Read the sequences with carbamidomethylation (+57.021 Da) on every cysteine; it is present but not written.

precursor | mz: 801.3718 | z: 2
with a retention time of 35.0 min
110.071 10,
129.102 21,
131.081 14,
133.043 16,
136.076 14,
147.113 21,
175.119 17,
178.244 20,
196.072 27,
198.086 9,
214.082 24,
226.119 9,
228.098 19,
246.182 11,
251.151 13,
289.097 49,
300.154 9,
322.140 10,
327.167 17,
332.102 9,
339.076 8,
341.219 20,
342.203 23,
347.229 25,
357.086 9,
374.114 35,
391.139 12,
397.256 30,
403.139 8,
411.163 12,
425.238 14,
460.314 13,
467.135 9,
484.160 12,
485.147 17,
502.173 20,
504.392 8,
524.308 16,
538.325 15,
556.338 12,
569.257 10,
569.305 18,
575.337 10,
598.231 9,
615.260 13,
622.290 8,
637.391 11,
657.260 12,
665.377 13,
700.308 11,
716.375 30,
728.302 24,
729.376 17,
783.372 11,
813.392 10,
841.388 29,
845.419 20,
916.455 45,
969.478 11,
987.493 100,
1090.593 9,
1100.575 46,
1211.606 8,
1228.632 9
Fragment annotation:
y1 147.113
y3 397.256
y5 569.305
y6 716.375
y7 845.419
y8 916.455
y9 987.493
y10 1100.575
y11 1228.632
b2 214.082
b3 374.114
b4 502.173
b5 615.260
y1-H2O 129.102
y9-H2O 969.478
y11-NH3 1211.606
b2-H2O 196.072
b3-NH3 357.086
b4-H2O 484.160
b4-NH3 485.147
b5-NH3 598.231
int. HI 251.151
int. CQ 289.097
int. NCQ 403.139
imm. H 110.071
imm. C(cam) 133.043
What it could be:
* (+42.01)-GNCQIAAEFGDHIK | 80%
* something unlisted | 20%
Observed mass: 1600.729 Da

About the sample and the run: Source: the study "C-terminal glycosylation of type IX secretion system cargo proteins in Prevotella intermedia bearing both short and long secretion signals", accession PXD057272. Material from Prevotella intermedia ATCC 25611 = DSM 20706 was analysed. Sample conditions: strain: ATCC 25611; medium: brain-heart infusion and tryptic soy broth with hemin, vitamin K and cysteine; time: 24 h growth. Cleaved with trypsin. Spectrometer: Orbitrap Fusion Lumos.